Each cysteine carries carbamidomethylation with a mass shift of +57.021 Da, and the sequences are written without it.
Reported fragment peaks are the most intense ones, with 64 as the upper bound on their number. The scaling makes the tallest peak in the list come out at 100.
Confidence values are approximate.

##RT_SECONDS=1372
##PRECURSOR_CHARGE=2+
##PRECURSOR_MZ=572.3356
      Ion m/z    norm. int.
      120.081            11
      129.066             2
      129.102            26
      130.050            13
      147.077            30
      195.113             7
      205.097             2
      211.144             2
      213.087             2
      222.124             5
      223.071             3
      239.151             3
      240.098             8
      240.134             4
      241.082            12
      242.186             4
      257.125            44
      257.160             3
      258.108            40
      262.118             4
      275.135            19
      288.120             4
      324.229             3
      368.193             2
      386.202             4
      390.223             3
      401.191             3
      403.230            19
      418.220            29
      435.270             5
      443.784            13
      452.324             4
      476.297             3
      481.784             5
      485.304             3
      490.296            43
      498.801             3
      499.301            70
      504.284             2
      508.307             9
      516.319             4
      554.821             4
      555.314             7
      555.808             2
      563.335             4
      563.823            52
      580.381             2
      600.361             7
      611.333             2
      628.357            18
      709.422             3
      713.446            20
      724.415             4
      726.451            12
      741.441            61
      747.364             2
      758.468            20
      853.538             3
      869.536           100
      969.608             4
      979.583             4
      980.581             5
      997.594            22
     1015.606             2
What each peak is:
  120.08 imm(F)
  129.07 y1-H2O
  130.05 y1-NH3
  147.08 y1
  211.14 int(PL)
  242.19 int(LK)
  257.13 y2-H2O
  257.16 int(KQ)
  258.11 y2-NH3
  262.12 b2
  275.14 y2
  324.23 int(PLL)
  386.20 y3-NH3
  390.22 a3
  401.19 b3-NH3
  403.23 y3
  418.22 b3
  435.27 b7++
  452.32 int(PLLK)
  490.30 b8-H2O++
  498.80 y8++
  499.30 b8++
  516.32 y4
  563.34 precursor-H2O++
  563.82 precursor-NH3++
  580.38 int(PLLKQ)
  600.36 a5
  611.33 b5-NH3
  628.36 b5
  709.42 y6-NH3
  713.45 a6
  724.42 b6-NH3
  726.45 y6
  741.44 b6
  869.54 b7
  979.58 b8-H2O
  980.58 b8-H2O iso1
  997.59 b8
Peptide candidates:
1. FNRPLLKQQ 99%
Chemical formula: C52H86N16O13
Monoisotopic mass: 1142.6560 Da
Precursor mass error: +0.5 ppm
Observed mass: 1142.657 Da
Residues whose order the peaks leave open: P4-L5

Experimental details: Conditions of this sample: run type: standard. Which fragmentation method? HCD. The sample consists of synthetic peptides.